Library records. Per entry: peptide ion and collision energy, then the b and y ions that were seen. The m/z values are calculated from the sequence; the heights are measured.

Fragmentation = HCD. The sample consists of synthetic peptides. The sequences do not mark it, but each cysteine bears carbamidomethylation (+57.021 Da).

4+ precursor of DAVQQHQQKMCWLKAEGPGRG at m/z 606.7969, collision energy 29
187.071; 87 b2 / 286.140; 27 b3 / 386.209; 39 y8^2+ / 386.215; 39 y4 / 414.198; 7 b4 / 442.751; 10 y9^2+ / 443.236; 76 y5 / 535.791; 14 y10^2+
572.279; 48 y6 / 582.624; 8 y15^3+ / 597.788; 18 b10^2+ / 615.806; 18 y11^2+ / 628.310; 44 y16^3+ / 643.316; 97 y7 / 670.996; 30 y17^3+ / 681.326; 29 y12^2+
713.683; 82 y18^3+ / 745.374; 14 y13^2+ / 746.706; 100 y19^3+ / 770.385; 18 y20^3+ / 771.411; 50 y8 / 809.403; 8 y14^2+ / 827.385; 11 b13^2+ / 873.432; 10 y15^2+
884.495; 12 y9 / 941.962; 13 y16^2+

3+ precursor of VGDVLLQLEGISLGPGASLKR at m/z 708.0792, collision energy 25
157.097; 6 b2 / 175.119; 2 y1 / 272.124; 30 b3 / 303.214; 1 y2 / 364.724; 8 y7^2+ / 371.193; 19 b4 / 393.235; 7 y8^2+ / 416.298; 1 y3
449.777; 2 y9^2+ / 484.277; 25 b5 / 493.293; 6 y10^2+ / 503.330; 1 y4 / 549.835; 1 y11^2+ / 578.346; 11 y12^2+ / 597.361; 11 b6 / 631.389; 1 y6
642.867; 18 y13^2+ / 699.409; 30 y14^2+ / 725.419; 5 b7 / 728.441; 9 y7 / 763.438; 59 y15^2+ / 785.463; 11 y8 / 819.981; 100 y16^2+ / 838.503; 4 b8
876.523; 77 y17^2+ / 898.547; 2 y9 / 926.057; 12 y18^2+ / 967.546; 2 b9 / 983.570; 16 y19^2+ / 985.579; 5 y10 / 1012.081; 29 y20^2+ / 1024.567; 2 b10
1137.651; 1 b11 / 1155.684; 2 y12 / 1224.683; 1 b12 / 1284.727; 1 y13 / 1397.811; 1 y14

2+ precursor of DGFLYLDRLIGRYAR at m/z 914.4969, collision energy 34
175.119; 58 y1 / 246.156; 8 y2 / 320.124; 39 b3 / 409.219; 12 y3 / 424.759; 20 y7^2+ / 433.208; 11 b4 / 502.809; 94 y8^2+ / 596.271; 6 b5
710.391; 12 b12^2+ / 827.441; 53 b14^2+ / 828.473; 7 y13^2+ / 856.983; 100 y14^2+ / 980.484; 9 b8 / 1263.673; 7 b11 / 1653.875; 7 b14

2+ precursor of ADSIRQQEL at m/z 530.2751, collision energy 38
132.102; 62 y1 / 187.071; 95 b2 / 261.145; 4 y2 / 274.103; 33 b3 / 336.177; 5 b6^2+ / 387.187; 3 b4 / 400.206; 2 b7^2+ / 543.289; 42 b5
671.347; 38 b6 / 673.363; 75 y5 / 786.447; 28 y6 / 799.406; 57 b7 / 873.479; 100 y7 / 928.448; 28 b8 / 988.506; 26 y8

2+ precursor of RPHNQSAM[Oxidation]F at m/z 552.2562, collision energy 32
166.086; 13 y1 / 254.161; 76 b2 / 313.122; 46 y2 / 317.164; 29 b5^2+ / 360.680; 56 b6^2+ / 396.199; 100 b7^2+ / 469.717; 43 b8^2+ / 505.263; 14 b4
633.322; 18 b5 / 720.354; 22 b6 / 791.391; 86 b7 / 938.426; 18 b8

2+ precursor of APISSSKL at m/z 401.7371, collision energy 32
132.102; 13 y1 / 169.097; 53 b2 / 260.197; 25 y2 / 282.181; 3 b3 / 347.229; 19 y3 / 366.219; 46 y7^2+ / 369.213; 2 b4 / 434.261; 19 y4
521.293; 100 y5 / 634.377; 49 y6 / 731.430; 11 y7

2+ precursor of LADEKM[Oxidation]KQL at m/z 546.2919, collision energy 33
132.102; 8 y1 / 185.128; 78 b2 / 260.160; 17 y2 / 300.155; 40 b3 / 388.255; 14 y3 / 396.718; 18 y6^2+ / 429.198; 17 b4 / 454.231; 35 y7^2+
480.745; 47 b8^2+ / 489.750; 100 y8^2+ / 535.291; 16 y4 / 557.293; 10 b5 / 663.386; 23 y5 / 704.328; 14 b6 / 792.428; 22 y6 / 832.423; 30 b7
907.455; 56 y7 / 960.482; 10 b8 / 978.492; 32 y8

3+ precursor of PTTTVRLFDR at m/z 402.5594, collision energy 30
175.119; 20 y1 / 199.108; 3 b2 / 290.146; 1 y2 / 300.155; 1 b3 / 328.690; 1 b6^2+ / 353.703; 1 y5^2+ / 403.238; 3 y6^2+ / 437.214; 3 y3
453.761; 6 y7^2+ / 504.285; 43 y8^2+ / 516.280; 1 b9^2+ / 550.298; 5 y4 / 554.809; 100 y9^2+

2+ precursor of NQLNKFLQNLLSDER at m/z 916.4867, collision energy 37
175.119; 22 y1 / 243.109; 93 b2 / 304.162; 100 y2 / 356.193; 33 b3 / 419.188; 6 y3 / 470.236; 5 b4 / 506.221; 17 y4 / 598.331; 2 b5
619.305; 15 y5 / 681.872; 5 y11^2+ / 732.389; 13 y6 / 738.894; 2 y12^2+ / 745.399; 12 b6 / 795.436; 2 y13^2+ / 846.432; 25 y7 / 858.483; 5 b7
859.465; 2 y14^2+ / 974.490; 34 y8 / 986.542; 1 b8 / 1087.574; 63 y9 / 1100.585; 1 b9 / 1234.643; 61 y10 / 1362.738; 17 y11 / 1476.781; 18 y12
1589.865; 7 y13

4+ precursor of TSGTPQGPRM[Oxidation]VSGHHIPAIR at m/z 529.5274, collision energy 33
175.119; 14 y1 / 189.087; 23 b2 / 228.650; 1 y4^2+ / 246.108; 4 b3 / 347.156; 2 b4 / 353.722; 20 y6^2+ / 422.251; 6 y7^2+ / 456.293; 100 y4
494.278; 5 y9^2+ / 515.281; 1 y14^3+ / 557.967; 4 y15^3+ / 569.377; 18 y5 / 590.318; 57 y16^3+ / 624.000; 5 y17^3+ / 643.008; 38 y18^3+ / 672.018; 22 y19^3+
706.436; 23 y6 / 772.417; 6 y14^2+ / 884.973; 8 y16^2+